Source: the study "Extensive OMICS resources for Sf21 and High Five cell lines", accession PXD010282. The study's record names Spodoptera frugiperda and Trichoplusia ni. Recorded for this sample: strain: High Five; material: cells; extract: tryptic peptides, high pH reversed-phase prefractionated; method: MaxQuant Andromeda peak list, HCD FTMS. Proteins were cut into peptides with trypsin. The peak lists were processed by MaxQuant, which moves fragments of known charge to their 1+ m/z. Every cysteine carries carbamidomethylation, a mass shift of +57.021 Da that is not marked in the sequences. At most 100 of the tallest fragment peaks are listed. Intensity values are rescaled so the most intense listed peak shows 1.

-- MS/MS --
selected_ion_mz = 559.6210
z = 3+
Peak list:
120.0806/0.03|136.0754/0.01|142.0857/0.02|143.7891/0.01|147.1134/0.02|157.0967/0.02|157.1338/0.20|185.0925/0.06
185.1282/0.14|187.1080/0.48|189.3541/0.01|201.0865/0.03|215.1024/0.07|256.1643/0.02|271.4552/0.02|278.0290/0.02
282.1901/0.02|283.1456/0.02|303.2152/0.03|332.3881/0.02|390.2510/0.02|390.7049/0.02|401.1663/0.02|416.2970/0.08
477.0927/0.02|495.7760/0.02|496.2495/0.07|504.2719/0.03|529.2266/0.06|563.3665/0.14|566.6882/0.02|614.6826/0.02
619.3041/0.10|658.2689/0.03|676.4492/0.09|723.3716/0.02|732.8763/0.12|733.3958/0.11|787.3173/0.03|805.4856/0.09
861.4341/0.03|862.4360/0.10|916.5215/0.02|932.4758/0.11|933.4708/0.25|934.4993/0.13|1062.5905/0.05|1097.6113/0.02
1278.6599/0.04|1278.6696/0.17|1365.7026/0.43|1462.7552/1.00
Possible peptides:
1) DVPSSEQEELFIRK (very strong)
Mods: none
Chemical formula: C73H117N19O26
Error: -0.3 ppm
Cleavages seen: 10 of 13
Residues the ladder does not order: D1-V2, S5-E6, Q7-E8
Identified fragments: y12 at 1462.7552; a2 at 187.1080; y11 at 1365.7026; y10 at 1278.6696; y4 at 563.3665; y5 at 676.4492; y6 at 805.4856; y3 at 416.2970; b2 at 215.1024; internal PS at 185.0925; internal PSSEQ at 529.2266; y8 at 1062.5905; internal PSSEQE at 658.2689; F immonium at 120.0806; y2 at 303.2152; internal PSSE at 401.1663; y12-NH3^2+ at 723.3716; y4^2+ at 282.1901; y7-H2O at 916.5215; internal PS-CO at 157.0967; y1 at 147.1134